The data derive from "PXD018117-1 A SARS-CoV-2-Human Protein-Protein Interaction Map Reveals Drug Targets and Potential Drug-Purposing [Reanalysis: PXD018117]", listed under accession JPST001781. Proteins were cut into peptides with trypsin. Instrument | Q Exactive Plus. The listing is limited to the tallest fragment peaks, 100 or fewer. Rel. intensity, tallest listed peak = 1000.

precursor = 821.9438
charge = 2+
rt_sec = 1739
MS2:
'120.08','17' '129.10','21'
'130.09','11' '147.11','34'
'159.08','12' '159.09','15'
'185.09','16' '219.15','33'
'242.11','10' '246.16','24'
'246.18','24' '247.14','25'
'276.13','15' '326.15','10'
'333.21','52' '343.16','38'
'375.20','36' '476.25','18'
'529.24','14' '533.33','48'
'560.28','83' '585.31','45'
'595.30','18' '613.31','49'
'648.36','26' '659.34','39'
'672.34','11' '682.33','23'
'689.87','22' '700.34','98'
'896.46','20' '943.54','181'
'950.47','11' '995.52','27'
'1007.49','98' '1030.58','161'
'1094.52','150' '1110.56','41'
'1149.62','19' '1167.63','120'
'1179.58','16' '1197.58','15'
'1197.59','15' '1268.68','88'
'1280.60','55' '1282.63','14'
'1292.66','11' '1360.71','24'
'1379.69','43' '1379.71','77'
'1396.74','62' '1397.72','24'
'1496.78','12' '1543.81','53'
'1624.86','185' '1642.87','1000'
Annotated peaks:
* 147.11 = y1
* 246.18 = y2
* 333.21 = y3
* 533.33 = y5
* 648.36 = y6
* 943.54 = y9
* 1030.58 = y10
* 1167.63 = y11
* 1268.68 = y12
* 1396.74 = y13
* 1543.81 = y14
* 247.14 = b2
* 375.20 = b3
* 476.25 = b4
* 613.31 = b5
* 700.34 = b6
* 896.46 = b8
* 995.52 = b9
* 1110.56 = b10
* 1197.59 = b11
* 1496.78 = b14
* 129.10 = y1-H2O
* 130.09 = y1-NH3
* 1149.62 = y11-H2O
* 1379.71 = y13-NH3
* 689.87 = y13-H2O²⁺
* 595.30 = b5-H2O
* 682.33 = b6-H2O
* 1179.58 = b11-H2O
* 1292.66 = b12-H2O
* 1379.69 = b13-H2O
* 219.15 = a2
* 585.31 = a5
* 672.34 = a6
* 1642.87 = precursor
* 185.09 = internal SP
* 276.13 = internal FQ
* 326.15 = internal THS
* 120.08 = immonium F
Candidate: VFQTHSPVVDSISVK (high)
Monoisotopic mass: 1641.8726 Da | Error: +0.3 ppm